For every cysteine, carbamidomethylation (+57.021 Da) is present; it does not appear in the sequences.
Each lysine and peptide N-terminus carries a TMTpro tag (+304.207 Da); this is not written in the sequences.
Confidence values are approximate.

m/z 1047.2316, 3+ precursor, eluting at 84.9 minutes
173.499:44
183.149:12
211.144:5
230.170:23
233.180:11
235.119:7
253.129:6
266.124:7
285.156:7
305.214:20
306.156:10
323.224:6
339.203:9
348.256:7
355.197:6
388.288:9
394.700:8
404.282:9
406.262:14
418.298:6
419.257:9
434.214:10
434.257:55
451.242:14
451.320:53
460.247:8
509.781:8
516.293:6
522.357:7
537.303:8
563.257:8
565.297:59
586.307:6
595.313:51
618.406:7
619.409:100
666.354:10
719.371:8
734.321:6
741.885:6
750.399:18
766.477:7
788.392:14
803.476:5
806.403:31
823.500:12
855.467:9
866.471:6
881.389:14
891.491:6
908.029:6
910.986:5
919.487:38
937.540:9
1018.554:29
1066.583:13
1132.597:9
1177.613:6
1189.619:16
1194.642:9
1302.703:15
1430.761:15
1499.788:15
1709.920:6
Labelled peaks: 183.149 -> PL-CO internal; 211.144 -> PL internal; 266.124 -> HQ internal; 285.156 -> NGL internal; 305.214 -> cleaved tag; 306.156 -> PAH internal; 339.203 -> LQP internal; 355.197 -> PGSL internal; 406.262 -> a1; 434.214 -> PAHQ internal; 434.257 -> b1; 451.320 -> y1; 516.293 -> PLPAH internal; 522.357 -> y2; 537.303 -> a2; 563.257 -> PAHQE internal; 565.297 -> b2; 619.409 -> y3; 666.354 -> y9++; 719.371 -> b4; 741.885 -> y11-NH3++; 750.399 -> y11++; 766.477 -> y4; 788.392 -> b5-H2O; 806.403 -> b5; 823.500 -> y5; 855.467 -> y13++; 891.491 -> a6; 910.986 -> y14-NH3++; 919.487 -> b6; 937.540 -> y6; 1018.554 -> b7; 1066.583 -> y7; 1132.597 -> b8; 1177.613 -> y8-NH3; 1189.619 -> b9; 1194.642 -> y8; 1302.703 -> b10; 1430.761 -> b11; 1499.788 -> y11; 1709.920 -> y13
Call: EMPGSLVNGLQPLPAHQENGFPAK
Confidence in the match: very strong, 99%
PTMs: only the fixed ones | Molecular formula: C128[13C]14H225N33[15N]4O40S | Monoisotopic mass: 3138.6781 Da | Precursor mass error: -1.6 ppm | Backbone bonds with an ion: 20 of 23 | Precursor neutral mass: 3138.673 Da

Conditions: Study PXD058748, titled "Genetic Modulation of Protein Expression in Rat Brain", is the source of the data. Biological source: Rattus norvegicus. Recorded for this sample: material: whole brain. Protein digestion was performed with trypsin. MS2 spectra: HCD, acquired on Orbitrap Fusion.